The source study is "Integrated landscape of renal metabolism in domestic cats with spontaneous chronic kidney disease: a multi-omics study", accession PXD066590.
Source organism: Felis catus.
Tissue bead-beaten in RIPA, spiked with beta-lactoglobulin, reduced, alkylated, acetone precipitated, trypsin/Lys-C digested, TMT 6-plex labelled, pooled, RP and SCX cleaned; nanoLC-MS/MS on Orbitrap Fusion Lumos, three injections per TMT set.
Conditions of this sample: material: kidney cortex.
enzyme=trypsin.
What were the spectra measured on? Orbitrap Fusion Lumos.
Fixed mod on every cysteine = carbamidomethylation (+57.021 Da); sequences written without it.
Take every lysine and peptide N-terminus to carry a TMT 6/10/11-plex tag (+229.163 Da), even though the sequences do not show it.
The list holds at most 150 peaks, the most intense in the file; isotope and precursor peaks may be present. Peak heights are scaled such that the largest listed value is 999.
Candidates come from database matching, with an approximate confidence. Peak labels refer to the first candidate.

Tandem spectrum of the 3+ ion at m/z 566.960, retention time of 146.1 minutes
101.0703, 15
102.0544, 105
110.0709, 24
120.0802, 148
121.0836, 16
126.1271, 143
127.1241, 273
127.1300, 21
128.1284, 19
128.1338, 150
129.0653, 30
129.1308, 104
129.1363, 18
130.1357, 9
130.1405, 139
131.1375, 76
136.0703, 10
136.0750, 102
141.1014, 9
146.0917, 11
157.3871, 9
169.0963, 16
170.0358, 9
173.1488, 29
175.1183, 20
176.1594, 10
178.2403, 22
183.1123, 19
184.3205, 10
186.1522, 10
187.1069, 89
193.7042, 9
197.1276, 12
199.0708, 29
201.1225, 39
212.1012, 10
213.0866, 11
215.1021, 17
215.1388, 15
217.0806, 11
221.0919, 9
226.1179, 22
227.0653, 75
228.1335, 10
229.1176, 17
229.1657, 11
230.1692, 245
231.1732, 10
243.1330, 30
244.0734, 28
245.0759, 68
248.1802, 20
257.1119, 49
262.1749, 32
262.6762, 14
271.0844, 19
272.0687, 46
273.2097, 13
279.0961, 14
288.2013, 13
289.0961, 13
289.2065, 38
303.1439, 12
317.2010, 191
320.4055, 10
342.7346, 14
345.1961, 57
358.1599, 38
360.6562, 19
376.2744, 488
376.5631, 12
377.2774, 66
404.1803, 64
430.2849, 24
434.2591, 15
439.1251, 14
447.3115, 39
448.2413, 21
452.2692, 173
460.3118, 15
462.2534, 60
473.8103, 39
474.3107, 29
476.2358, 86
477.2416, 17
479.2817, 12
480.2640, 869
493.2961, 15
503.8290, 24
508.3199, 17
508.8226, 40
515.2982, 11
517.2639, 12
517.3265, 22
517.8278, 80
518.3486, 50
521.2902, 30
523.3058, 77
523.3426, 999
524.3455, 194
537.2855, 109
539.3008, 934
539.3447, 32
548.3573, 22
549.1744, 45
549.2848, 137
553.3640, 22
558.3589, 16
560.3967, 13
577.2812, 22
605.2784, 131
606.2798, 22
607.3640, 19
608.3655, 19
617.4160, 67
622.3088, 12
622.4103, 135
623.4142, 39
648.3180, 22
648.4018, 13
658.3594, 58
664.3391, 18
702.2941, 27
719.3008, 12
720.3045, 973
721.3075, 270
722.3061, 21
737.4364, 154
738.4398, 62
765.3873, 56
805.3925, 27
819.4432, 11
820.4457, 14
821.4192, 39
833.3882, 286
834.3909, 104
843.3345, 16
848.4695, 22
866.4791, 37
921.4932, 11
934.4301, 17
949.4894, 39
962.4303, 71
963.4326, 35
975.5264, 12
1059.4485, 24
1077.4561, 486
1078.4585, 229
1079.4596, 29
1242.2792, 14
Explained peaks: y2 = 523.34 | b4 = 720.30 | y1 = 376.27 | b7 = 1077.46 | b5 = 833.39 | tag reporter = 127.12 | b4+i = 721.31 | intact tag = 230.17 | b7+i = 1078.46 | y2+i = 524.35 | a1 = 317.20 | y4 = 737.44 | tag reporter = 128.13 | F immonium = 120.08 | tag reporter = 126.13 | tag reporter = 130.14 | y3 = 622.41 | b3 = 605.28 | E immonium = 102.05 | b5+i = 834.39 | tag reporter = 129.13 | int. DV-CO = 187.11 | b2 = 476.24 | tag reporter = 131.14 | int. ED-H2O = 227.07 | b6 = 962.43 | int. ED = 245.08 | y1+i = 377.28 | y4+i = 738.44 | b1 = 345.20 | y3+i = 623.41 | int. DL-CO = 201.12 | int. EDL = 358.16 | y5 = 866.48 | b6+i = 963.43 | y2²⁺ = 262.17 | int. LE = 243.13 | b7+2i = 1079.46 | a5 = 805.39 | b4-H2O = 702.29 | b7-H2O = 1059.45 | a3 = 577.28 | b3+i = 606.28 | y5-H2O = 848.47 | tag reporter = 127.13 | a2 = 448.24 | b4+2i = 722.31 | tag reporter = 128.13 | tag reporter = 129.14 | b2+i = 477.24 | int. DL = 229.12 | a6 = 934.43 | int. DV = 215.10 | F immonium+i = 121.08 | int. LE-CO = 215.14 | y2²⁺+i = 262.68 | int. ED-CO = 217.08 | intact tag+i = 231.17 | tag reporter = 130.14
Top candidate: DMEDLEDVFK (confident, 99%)
Modified residues: only the fixed ones; Elemental formula: C69[13C]8H121N13[15N]2O25S; Theoretical neutral mass: 1697.8588 Da; Intensity explained: 63%; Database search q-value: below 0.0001; From protein: Complement factor B (CFB, A0ABI7YSR0); Residues: 457-466; Species: Felis catus; Measured neutral mass: 1697.858 Da
Another precursor seems to contribute: ALEDYITEFNVR/3 at m/z 566.97, with y1 = 175.12 | b4 = 658.36 | y5 = 664.34 | y6 = 765.39 | b5 = 821.42